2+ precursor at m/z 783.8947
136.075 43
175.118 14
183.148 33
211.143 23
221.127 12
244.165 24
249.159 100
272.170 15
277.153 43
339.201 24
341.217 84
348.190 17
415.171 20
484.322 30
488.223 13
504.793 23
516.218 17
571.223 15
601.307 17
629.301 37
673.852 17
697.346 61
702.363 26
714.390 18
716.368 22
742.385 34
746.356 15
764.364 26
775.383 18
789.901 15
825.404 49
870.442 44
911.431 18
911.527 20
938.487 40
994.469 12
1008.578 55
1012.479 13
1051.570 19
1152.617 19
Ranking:
* YGH[+57.0215]TLIQPFMFR (75%)
Peak identities: [(136.075, "Y immonium"), (175.118, "y1"), (339.201, "internal IQP"), (415.171, "b3"), (488.223, "a4"), (516.218, "b4"), (601.307, "a5"), (629.301, "b5"), (673.852, "y10^2+"), (697.346, "y5"), (702.363, "y11^2+"), (714.390, "a6"), (742.385, "b6"), (775.383, "prec-NH3^2+"), (825.404, "y6"), (870.442, "b7"), (938.487, "y7"), (1051.570, "y8"), (1152.617, "y9")]

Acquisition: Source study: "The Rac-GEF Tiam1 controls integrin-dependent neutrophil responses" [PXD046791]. This sample is of Mus musculus origin. Sample details: material: neutrophils; treatment: fMLP; bait GST-Rac1-G15A; extract: GST-Rac1-G15A pull-down, high-pH reversed-phase fractions. The sample was digested using trypsin. The fragmentation method was HCD, and the measurements were made on Orbitrap Fusion Lumos.